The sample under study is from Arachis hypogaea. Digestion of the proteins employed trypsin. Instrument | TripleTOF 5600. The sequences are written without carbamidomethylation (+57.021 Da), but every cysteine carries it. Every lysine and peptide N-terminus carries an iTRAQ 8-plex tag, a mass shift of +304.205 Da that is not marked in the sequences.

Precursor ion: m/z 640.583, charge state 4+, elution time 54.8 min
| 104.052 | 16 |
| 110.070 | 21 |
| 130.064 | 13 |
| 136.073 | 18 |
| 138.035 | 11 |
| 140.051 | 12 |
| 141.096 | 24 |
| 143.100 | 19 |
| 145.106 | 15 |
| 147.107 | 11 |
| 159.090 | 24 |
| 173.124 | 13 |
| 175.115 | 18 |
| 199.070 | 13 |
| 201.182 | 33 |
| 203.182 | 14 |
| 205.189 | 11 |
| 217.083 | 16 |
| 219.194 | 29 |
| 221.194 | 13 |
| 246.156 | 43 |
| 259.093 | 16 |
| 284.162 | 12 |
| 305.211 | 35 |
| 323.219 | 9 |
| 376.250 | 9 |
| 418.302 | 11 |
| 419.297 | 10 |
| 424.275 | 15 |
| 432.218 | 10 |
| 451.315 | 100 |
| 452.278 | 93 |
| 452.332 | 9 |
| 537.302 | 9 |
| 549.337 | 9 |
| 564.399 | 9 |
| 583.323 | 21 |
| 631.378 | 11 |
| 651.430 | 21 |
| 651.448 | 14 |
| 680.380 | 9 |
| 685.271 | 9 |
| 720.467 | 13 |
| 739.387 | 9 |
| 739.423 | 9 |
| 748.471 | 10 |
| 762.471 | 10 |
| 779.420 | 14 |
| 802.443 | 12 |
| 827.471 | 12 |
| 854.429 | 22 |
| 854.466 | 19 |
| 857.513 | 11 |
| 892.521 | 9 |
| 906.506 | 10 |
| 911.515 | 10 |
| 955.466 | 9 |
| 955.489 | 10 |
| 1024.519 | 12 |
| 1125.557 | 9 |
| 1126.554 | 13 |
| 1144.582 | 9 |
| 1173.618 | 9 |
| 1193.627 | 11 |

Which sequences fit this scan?
#1 FMGVDTSTIMFNMESIK (99%)

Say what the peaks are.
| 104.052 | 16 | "imm M"
| 110.070 | 21 | "unassigned"
| 130.064 | 13 | "unassigned"
| 136.073 | 18 | "unassigned"
| 138.035 | 11 | "unassigned"
| 140.051 | 12 | "unassigned"
| 141.096 | 24 | "unassigned"
| 143.100 | 19 | "unassigned"
| 145.106 | 15 | "unassigned"
| 147.107 | 11 | "unassigned"
| 159.090 | 24 | "unassigned"
| 173.124 | 13 | "unassigned"
| 175.115 | 18 | "unassigned"
| 199.070 | 13 | "unassigned"
| 201.182 | 33 | "unassigned"
| 203.182 | 14 | "unassigned"
| 205.189 | 11 | "unassigned"
| 217.083 | 16 | "unassigned"
| 219.194 | 29 | "unassigned"
| 221.194 | 13 | "unassigned"
| 246.156 | 43 | "unassigned"
| 259.093 | 16 | "unassigned"
| 284.162 | 12 | "unassigned"
| 305.211 | 35 | "intact tag"
| 323.219 | 9 | "unassigned"
| 376.250 | 9 | "unassigned"
| 418.302 | 11 | "unassigned"
| 419.297 | 10 | "unassigned"
| 424.275 | 15 | "unassigned"
| 432.218 | 10 | "unassigned"
| 451.315 | 100 | "y1"
| 452.278 | 93 | "b1"
| 452.332 | 9 | "unassigned"
| 537.302 | 9 | "unassigned"
| 549.337 | 9 | "unassigned"
| 564.399 | 9 | "y2"
| 583.323 | 21 | "b2"
| 631.378 | 11 | "unassigned"
| 651.430 | 21 | "y3"
| 651.448 | 14 | "unassigned"
| 680.380 | 9 | "unassigned"
| 685.271 | 9 | "unassigned"
| 720.467 | 13 | "unassigned"
| 739.387 | 9 | "unassigned"
| 739.423 | 9 | "unassigned"
| 748.471 | 10 | "unassigned"
| 762.471 | 10 | "y4-H2O"
| 779.420 | 14 | "unassigned"
| 802.443 | 12 | "unassigned"
| 827.471 | 12 | "unassigned"
| 854.429 | 22 | "b5"
| 854.466 | 19 | "unassigned"
| 857.513 | 11 | "unassigned"
| 892.521 | 9 | "unassigned"
| 906.506 | 10 | "unassigned"
| 911.515 | 10 | "y5"
| 955.466 | 9 | "unassigned"
| 955.489 | 10 | "b6"
| 1024.519 | 12 | "unassigned"
| 1125.557 | 9 | "b8-H2O"
| 1126.554 | 13 | "unassigned"
| 1144.582 | 9 | "unassigned"
| 1173.618 | 9 | "unassigned"
| 1193.627 | 11 | "unassigned"

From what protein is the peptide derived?
Mesoderm development candidate 2 (Ahy_B04g071848, A0A444ZLT5), residues 239 to 255; number of other genes with the same peptide: 2.

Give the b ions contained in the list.
b1, b2, b5 and b6.

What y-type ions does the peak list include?
y1, y2, y3 and y5.

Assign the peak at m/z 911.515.
At m/z 911.515: y5, corresponding to the last 5 residues (MESIK), charge 1+.